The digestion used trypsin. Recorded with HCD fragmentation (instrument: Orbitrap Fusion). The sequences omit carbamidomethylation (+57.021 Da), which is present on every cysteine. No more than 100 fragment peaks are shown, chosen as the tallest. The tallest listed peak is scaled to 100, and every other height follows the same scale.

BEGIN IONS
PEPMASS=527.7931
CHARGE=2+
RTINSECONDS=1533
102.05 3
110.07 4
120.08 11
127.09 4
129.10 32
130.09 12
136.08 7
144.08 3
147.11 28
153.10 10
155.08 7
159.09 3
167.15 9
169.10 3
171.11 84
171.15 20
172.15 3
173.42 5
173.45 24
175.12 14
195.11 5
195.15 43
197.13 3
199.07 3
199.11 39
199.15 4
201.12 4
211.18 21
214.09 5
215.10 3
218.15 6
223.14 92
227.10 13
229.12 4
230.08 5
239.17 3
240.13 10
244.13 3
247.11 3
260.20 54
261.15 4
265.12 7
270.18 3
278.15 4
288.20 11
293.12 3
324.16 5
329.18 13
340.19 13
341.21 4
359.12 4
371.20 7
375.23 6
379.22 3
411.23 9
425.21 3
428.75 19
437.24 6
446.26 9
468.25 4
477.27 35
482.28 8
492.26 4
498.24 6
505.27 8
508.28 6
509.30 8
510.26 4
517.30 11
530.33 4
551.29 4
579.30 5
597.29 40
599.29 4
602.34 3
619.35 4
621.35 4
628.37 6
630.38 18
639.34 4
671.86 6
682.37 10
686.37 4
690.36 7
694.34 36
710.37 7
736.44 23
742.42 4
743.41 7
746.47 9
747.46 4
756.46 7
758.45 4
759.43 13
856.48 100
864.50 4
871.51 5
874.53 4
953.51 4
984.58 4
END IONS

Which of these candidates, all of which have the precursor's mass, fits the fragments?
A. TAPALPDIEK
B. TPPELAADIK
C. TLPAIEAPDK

B
Ion matches (b and y): 2 for A, 12 for B and 3 for C.

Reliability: 99%
Fragment annotation: 147.11 is y1; 260.20 is y2; 375.23 is y3; 446.26 is y4; 517.30 is y5; 630.38 is y6; 759.43 is y7; 856.48 is y8; 428.75 is y8^2+; 477.27 is y9^2+; 199.11 is b2; 425.21 is b4; 129.10 is y1-H2O; 130.09 is y1-NH3; 278.15 is b3-H2O; 171.11 is a2; 340.19 is PEL internal; 371.20 is LAAD internal; 411.23 is PELA internal; 437.24 is PPEL internal; 508.28 is PPELA internal; 597.29 is PELAAD internal; 102.05 is E immonium